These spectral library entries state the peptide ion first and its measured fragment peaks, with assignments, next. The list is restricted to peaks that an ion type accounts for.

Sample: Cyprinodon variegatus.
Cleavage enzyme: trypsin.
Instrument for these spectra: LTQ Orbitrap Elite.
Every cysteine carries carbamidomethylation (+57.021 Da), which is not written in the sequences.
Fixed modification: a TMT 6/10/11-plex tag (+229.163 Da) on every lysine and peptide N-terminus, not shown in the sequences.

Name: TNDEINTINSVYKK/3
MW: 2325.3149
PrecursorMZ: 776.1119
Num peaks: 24
102.055 5 imm(E)
136.076 4 imm(Y)
230.170 100 whole tag
303.224 6 a1
329.183 4 int INT
331.218 14 b1
359.120 7 int NDE
376.276 23 y1
448.802 5 y3(2+)
498.338 4 y4(2+)
541.853 7 y5(2+)
560.287 61 b3
661.335 19 a4
689.330 85 b4
733.532 13 y2
774.417 9 a5
802.414 40 b5
896.596 26 y3
916.457 36 b6
995.664 7 y4
1017.501 28 b7
1082.689 14 y5
1130.589 6 b8
1196.738 29 y6
Match probability: 0.99

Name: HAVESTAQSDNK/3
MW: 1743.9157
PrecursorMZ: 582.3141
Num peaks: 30
101.070 10 imm(Q)
102.055 4 imm(E)
184.118 3 b1(2+)
200.103 4 int AQ
230.170 67 whole tag
339.234 8 a1
367.229 48 b1
376.276 22 y1
377.208 12 b5(2+)
401.717 6 y5-H2O(2+)
418.728 5 b6-H2O(2+)
438.267 100 b2
473.292 5 y2-NH3
490.319 34 y2
509.338 53 a3
537.335 65 b3
605.346 18 y3
638.380 6 a4
666.378 91 b4
692.378 44 y4
725.413 5 a5
735.397 42 b5-H2O
753.409 17 b5
802.425 3 y5-H2O
803.410 15 y5-NH3
820.438 10 y5
826.459 5 a6
836.449 11 b6-H2O
854.455 9 b6
891.470 5 y6
Match probability: 0.99

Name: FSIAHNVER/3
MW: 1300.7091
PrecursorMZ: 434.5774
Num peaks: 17
110.071 100 imm(H)
120.081 15 imm(F)
175.119 47 y1
230.170 36 whole tag
287.135 7 y2-NH3
304.162 16 y2
327.670 19 y5(2+)
349.244 9 a1
377.239 31 b1
403.230 11 y3
464.270 75 b2
500.247 11 y4-NH3
517.271 33 y4
549.360 20 a3
577.352 18 b3
648.392 29 b4
654.332 21 y5
Match probability: 0.99

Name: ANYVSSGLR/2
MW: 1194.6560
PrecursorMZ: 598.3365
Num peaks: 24
112.087 7 imm(R-NH3)
136.076 21 imm(Y)
158.092 19 y1-NH3
175.119 47 y1
230.170 100 whole tag
273.212 14 a1
301.208 14 b1
328.199 5 y3-NH3
377.184 8 int NYV
387.258 7 a2
415.251 34 b2
519.290 11 y5
550.319 18 a3
578.314 47 b3
589.329 7 prec-H2O(2+)
618.359 12 y6
649.384 8 a4
677.382 13 b4
746.402 7 b5-H2O
764.416 9 b5
851.445 8 b6
895.461 24 y8
908.467 11 b7
1195.665 69 prec
Match probability: 0.99

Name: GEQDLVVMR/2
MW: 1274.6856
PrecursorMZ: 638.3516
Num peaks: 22
104.053 5 imm(M)
158.092 7 y1-NH3
175.119 41 y1
230.170 100 whole tag
287.192 4 b1
306.160 9 y2
357.177 4 int QDL
373.134 4 int EQD
388.238 4 a2
405.228 6 y3
416.235 8 b2
504.297 4 y4
544.293 7 b3
617.380 37 y5
659.320 99 b4
732.406 4 y6
744.407 7 a5
772.404 53 b5
843.481 5 a6
860.464 8 y7
871.472 27 b6
970.542 6 b7
Match probability: 0.99